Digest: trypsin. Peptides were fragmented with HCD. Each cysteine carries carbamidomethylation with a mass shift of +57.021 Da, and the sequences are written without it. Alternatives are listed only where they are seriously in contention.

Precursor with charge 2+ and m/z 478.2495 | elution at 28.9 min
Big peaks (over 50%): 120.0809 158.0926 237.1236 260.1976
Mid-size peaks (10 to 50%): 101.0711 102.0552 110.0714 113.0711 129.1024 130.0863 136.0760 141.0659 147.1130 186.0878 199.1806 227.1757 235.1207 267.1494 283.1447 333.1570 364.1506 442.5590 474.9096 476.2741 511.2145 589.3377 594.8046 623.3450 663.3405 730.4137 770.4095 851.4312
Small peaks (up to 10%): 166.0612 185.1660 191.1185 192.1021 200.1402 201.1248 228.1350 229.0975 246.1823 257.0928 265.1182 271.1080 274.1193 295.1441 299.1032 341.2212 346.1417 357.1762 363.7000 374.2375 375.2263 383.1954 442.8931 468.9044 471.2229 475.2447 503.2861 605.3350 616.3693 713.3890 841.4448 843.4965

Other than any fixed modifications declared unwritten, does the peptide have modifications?
None to report.

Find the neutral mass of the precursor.
From (m/z − 1.00728) × 2 we get 954.484 Da.

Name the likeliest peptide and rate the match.
NAFFTDIK (99%)

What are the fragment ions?
120.0809	imm F
158.0926	a2
260.1976	y2
147.1130	y1
129.1024	y1-H2O
623.3450	y5
770.4095	y6
130.0863	y1-NH3
186.0878	b2
476.2741	y4
333.1570	b3
364.1506	internal-FTD
841.4448	y7
346.1417	internal-FTD-H2O
605.3350	y5-H2O
375.2263	y3